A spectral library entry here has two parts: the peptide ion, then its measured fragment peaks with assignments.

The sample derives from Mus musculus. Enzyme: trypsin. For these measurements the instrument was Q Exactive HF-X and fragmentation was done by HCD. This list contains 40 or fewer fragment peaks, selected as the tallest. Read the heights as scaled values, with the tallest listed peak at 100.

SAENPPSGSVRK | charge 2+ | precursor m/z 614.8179
414.241;100 <y8++>
827.476;92 <y8+>
730.424;48 <y7+>
159.076;39 <b2+>
606.322;35
288.119;30 <b3+>
129.102;28 <y1-H2O+>
131.082;23 <a2+>
216.508;23
357.068;18
244.093;18 <internal-EN>
402.163;17 <b4+>
941.512;15 <y9+>
216.476;14
226.082;13 <internal-EN-H2O>
551.287;12
315.203;12
365.715;11 <y7++>
471.261;11 <y9++>
586.331;9
374.205;9
350.195;9
527.268;9 <y10-NH3++>
359.066;8
217.624;8
500.205;8
699.378;7
216.451;7
633.361;7 <y6+>
217.605;6
482.186;6 <b5-NH3+>
440.238;6
102.055;6 <imm. E>
571.302;6 <y11++>
546.339;6 <y5+>
357.143;5
147.113;5 <y1+>
550.808;5
689.396;5
597.298;5
Confidence in the match: firm

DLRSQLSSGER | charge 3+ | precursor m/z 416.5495
216.123;100
421.255;34
539.294;33
175.119;30 <y1+>
143.118;26
535.246;25 <y5+>
534.340;23
123.117;22
600.310;20 <b5+>
448.213;20 <y4+>
129.102;17
136.075;15
431.747;15
202.107;14
319.111;13
575.801;12
351.165;12
147.112;11
110.072;11
662.397;11
201.123;10 <a2+>
322.698;9
101.071;8 <imm. Q>
345.975;8
120.081;8
574.316;8
346.207;8
172.071;8
285.134;7
130.086;7
303.213;7
361.182;7 <y3+>
274.187;7
176.091;7
465.759;6
283.104;6
171.113;6
216.099;6 <y4-NH3++>
155.045;6
451.764;6
Confidence in the match: firm